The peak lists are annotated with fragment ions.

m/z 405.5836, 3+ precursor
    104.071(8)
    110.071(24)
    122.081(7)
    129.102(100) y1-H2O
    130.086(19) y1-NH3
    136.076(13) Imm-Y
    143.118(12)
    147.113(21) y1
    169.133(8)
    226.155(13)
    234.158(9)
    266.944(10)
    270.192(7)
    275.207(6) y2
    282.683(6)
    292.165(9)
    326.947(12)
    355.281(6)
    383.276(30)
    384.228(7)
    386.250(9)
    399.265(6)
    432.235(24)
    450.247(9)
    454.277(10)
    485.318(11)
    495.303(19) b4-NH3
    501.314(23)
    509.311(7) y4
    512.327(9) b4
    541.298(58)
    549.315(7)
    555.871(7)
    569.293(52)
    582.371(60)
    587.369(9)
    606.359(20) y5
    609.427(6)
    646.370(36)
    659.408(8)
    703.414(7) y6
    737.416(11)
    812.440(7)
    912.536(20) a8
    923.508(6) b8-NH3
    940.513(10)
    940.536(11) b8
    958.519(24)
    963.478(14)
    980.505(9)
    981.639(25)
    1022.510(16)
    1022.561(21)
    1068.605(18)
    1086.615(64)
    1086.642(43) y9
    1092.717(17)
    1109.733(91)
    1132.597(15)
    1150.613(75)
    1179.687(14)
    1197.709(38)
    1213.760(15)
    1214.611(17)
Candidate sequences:
#1 KVRQPPAYKK (fairly confident, 90%)
PTMs: none | Elemental formula: C56H95N17O13 | Mass error: -0.5 ppm | Bonds covered: 6 of 9 | Measured neutral mass: 1213.729 Da

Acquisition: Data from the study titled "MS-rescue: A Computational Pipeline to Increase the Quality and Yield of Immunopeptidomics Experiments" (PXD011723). Material from Homo sapiens was analysed. No protease digestion was performed before the peptides were measured. Spectra were acquired on Orbitrap Fusion Lumos.